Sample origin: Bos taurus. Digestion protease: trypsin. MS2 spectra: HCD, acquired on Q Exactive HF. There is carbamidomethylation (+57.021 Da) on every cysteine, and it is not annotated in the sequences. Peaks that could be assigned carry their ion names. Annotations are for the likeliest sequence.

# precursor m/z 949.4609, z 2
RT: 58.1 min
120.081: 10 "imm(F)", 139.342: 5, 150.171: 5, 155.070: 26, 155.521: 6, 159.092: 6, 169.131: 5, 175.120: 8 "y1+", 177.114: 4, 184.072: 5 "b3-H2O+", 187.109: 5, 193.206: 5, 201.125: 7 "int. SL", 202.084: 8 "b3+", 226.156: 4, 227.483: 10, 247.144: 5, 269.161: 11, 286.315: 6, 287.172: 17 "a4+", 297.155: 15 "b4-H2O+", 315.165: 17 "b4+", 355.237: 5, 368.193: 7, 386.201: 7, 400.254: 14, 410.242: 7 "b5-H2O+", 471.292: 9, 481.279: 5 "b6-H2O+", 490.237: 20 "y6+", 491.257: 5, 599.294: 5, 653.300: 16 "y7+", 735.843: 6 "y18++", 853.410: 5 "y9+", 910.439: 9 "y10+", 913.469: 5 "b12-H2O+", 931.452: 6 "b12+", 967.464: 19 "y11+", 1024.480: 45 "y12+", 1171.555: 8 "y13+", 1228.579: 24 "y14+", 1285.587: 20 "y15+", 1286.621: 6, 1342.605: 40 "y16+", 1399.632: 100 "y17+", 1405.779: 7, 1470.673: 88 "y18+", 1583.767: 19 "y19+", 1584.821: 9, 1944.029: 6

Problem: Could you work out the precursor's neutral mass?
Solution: A neutral mass of 1896.907 Da follows from (m/z − 1.00728) × 2.

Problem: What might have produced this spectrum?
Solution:
* GGSLLAGGGGFGGGSLYGGGGSR - confident